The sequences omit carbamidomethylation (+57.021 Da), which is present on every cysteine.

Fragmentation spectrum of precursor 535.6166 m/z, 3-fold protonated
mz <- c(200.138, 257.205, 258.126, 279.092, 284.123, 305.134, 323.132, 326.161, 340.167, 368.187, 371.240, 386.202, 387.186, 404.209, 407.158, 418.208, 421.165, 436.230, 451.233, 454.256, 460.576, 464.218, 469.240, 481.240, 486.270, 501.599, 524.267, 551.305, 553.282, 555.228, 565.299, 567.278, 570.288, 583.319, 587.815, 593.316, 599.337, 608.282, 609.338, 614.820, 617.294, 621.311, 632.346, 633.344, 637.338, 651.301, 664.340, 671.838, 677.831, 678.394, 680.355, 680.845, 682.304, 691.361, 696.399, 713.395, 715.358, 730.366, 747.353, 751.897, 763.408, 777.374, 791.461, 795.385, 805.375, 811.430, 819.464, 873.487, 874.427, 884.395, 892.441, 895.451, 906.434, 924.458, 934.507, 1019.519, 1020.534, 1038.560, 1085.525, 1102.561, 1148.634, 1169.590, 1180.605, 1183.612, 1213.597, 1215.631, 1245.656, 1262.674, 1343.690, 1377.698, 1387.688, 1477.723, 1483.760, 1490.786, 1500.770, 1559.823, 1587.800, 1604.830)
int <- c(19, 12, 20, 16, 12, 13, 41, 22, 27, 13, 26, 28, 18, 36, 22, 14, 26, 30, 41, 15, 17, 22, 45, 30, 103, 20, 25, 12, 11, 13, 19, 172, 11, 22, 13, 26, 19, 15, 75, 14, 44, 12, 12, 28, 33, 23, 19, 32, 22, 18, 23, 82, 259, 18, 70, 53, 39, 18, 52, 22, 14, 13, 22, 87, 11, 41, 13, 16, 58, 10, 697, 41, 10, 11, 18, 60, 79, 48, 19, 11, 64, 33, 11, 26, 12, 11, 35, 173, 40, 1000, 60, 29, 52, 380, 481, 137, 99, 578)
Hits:
1) NIDNKKPIDYQEK	99%
Molecular formula: C70H113N19O24; Calculated mass: 1603.8206 Da; Mass error: +4.6 ppm; Explained intensity: 63%; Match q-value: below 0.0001; Protein match: Putative MetA-pathway of phenol degradation (SAMN05444388_105168, A0A1M5NYD2); Organism: Flavobacterium johnsoniae
Fragment annotation: 200.138 (a2), 371.240 (internal NKK), 386.202 (y3-H2O), 387.186 (y3-NH3), 404.209 (y3), 407.158 (internal DYQ), 486.270 (internal DNKK), 567.278 (y4), 617.294 (internal PIDYQ), 680.355 (y11-H2O++), 680.845 (y11-NH3++), 682.304 (y5), 713.395 (b6), 777.374 (y6-H2O), 795.385 (y6), 874.427 (y7-H2O), 892.441 (y7), 1020.534 (y8), 1038.560 (b9), 1148.634 (y9), 1183.612 (b10-H2O), 1245.656 (y10-NH3), 1262.674 (y10), 1377.698 (y11), 1490.786 (y12), 1604.830 (precursor)

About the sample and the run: Species sampled: Flavobacterium johnsoniae. The proteins underwent trypsin digestion. Instrument used: timsTOF Pro.